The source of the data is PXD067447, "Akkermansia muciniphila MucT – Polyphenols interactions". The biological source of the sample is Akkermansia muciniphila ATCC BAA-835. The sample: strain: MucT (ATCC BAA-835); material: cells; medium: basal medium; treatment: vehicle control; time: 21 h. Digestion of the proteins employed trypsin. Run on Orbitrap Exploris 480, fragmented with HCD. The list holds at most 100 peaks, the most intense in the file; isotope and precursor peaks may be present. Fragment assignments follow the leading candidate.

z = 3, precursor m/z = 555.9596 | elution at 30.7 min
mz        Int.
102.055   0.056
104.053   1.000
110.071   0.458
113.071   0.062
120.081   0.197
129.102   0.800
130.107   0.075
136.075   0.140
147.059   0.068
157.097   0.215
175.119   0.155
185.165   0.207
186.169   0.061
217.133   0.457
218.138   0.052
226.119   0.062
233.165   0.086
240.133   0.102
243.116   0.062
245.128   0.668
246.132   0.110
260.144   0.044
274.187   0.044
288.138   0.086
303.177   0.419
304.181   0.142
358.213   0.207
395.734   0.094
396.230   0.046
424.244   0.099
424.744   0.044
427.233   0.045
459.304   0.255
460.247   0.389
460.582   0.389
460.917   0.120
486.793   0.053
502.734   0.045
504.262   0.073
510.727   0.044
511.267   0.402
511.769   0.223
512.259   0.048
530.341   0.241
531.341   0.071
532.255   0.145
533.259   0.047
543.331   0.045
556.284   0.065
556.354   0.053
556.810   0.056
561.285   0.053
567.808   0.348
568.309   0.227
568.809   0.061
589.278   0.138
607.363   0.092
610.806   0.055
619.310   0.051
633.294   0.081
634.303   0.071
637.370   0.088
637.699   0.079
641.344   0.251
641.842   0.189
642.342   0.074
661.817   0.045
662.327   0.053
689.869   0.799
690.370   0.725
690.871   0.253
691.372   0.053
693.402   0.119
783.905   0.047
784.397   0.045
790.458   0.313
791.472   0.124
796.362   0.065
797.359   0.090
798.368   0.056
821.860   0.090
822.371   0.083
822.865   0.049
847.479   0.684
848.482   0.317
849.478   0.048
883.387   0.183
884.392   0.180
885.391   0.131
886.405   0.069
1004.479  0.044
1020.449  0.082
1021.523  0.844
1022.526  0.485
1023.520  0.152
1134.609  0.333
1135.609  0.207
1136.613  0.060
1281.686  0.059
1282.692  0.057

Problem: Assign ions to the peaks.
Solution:
ion	m/z
y1 +R	175.119
y2 +V	274.187
y4 +GK	459.304
y5 +A	530.341
y6 +Y	693.402
y7 +P	790.458
y7++	395.734
y8 +G	847.479
y8++	424.244
y9 +C[+71.0371]	1021.523
y9++	511.267
y10 +I	1134.609
y10++	567.808
y11 +F	1281.686
y11++	641.344
y12++ +P	689.869
y12+++	460.247
y14++ +GM	783.905
b2 +VG	157.097
b3 +M	288.138
b5 +PF	532.255
a2	129.102
a3	260.144
a5	504.262
int. PF-CO	217.133
int. PF	245.128
int. PFI	358.213
int. PFIC[+71.0371]G	589.278
immonium M	104.053
immonium F	120.081
immonium Y	136.075
a2 iso1	130.107
int. PF-CO iso1	218.138
int. PF iso1	246.132
y8++ iso1	424.744
y12+++ iso1	460.582
y12+++ iso2	460.917
y9++ iso1	511.769
y5 iso1	531.341
b5 iso1	533.259
y10++ iso1	568.309
y10++ iso2	568.809
y11++ iso1	641.842
y11++ iso2	642.342
y12++ iso1	690.370
y12++ iso2	690.871
y12++ iso3	691.372
y8 iso1	848.482
y9 iso1	1022.526
y10 iso1	1135.609
y10 iso2	1136.613
y11 iso1	1282.692

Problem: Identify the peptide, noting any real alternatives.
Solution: {"VGMPFIC[+71.0371]GPYAGKVR": "high"}